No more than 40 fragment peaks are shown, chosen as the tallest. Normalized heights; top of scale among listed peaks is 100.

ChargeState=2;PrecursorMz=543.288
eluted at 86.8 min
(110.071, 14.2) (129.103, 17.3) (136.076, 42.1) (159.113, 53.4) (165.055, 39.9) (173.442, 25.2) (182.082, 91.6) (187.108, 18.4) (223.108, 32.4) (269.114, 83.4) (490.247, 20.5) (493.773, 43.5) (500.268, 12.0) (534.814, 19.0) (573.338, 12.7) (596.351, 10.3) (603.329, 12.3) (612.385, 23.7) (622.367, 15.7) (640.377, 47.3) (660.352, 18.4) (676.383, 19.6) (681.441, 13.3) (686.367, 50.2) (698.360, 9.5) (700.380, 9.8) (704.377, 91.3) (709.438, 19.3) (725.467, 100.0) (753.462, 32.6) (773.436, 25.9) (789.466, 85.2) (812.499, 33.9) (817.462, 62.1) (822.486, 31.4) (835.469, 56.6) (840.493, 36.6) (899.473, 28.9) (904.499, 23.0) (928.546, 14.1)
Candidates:
1. SVM(+15.99)RLTISY (0.99)
Theoretical neutral mass: 1084.5587 Da
Explained intensity: 61%
Cleavages seen: 6 of 8
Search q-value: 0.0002
Source protein: Hypoxia-inducible factor 1-alpha (HIF1A, Q16665)
Residues: 58-66
Taxon: Homo sapiens
Neutral mass: 1084.561 Da
Stretches of unproven order: S1-V2, M3-R4
Marked peaks:
(110.071, 14.2)[unknown] (129.103, 17.3)[unknown] (136.076, 42.1)[Y immonium] (159.113, 53.4)[a2] (165.055, 39.9)[unknown] (173.442, 25.2)[unknown] (182.082, 91.6)[y1] (187.108, 18.4)[b2] (223.108, 32.4)[unknown] (269.114, 83.4)[y2] (490.247, 20.5)[b4] (493.773, 43.5)[unknown] (500.268, 12.0)[unknown] (534.814, 19.0)[unknown] (573.338, 12.7)[unknown] (596.351, 10.3)[unknown] (603.329, 12.3)[b5] (612.385, 23.7)[unknown] (622.367, 15.7)[unknown] (640.377, 47.3)[b6-CH4SO] (660.352, 18.4)[unknown] (676.383, 19.6)[a6] (681.441, 13.3)[unknown] (686.367, 50.2)[b6-H2O] (698.360, 9.5)[unknown] (700.380, 9.8)[unknown] (704.377, 91.3)[b6] (709.438, 19.3)[unknown] (725.467, 100.0)[unknown] (753.462, 32.6)[b7-CH4SO] (773.436, 25.9)[unknown] (789.466, 85.2)[a7] (812.499, 33.9)[unknown] (817.462, 62.1)[b7] (822.486, 31.4)[unknown] (835.469, 56.6)[y7-CH4SO] (840.493, 36.6)[b8-CH4SO] (899.473, 28.9)[y7] (904.499, 23.0)[b8] (928.546, 14.1)[unknown]

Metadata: The specimen is from Homo sapiens. Was there a digestion step? No, the peptides were measured without protease treatment. Spectra from Orbitrap Fusion.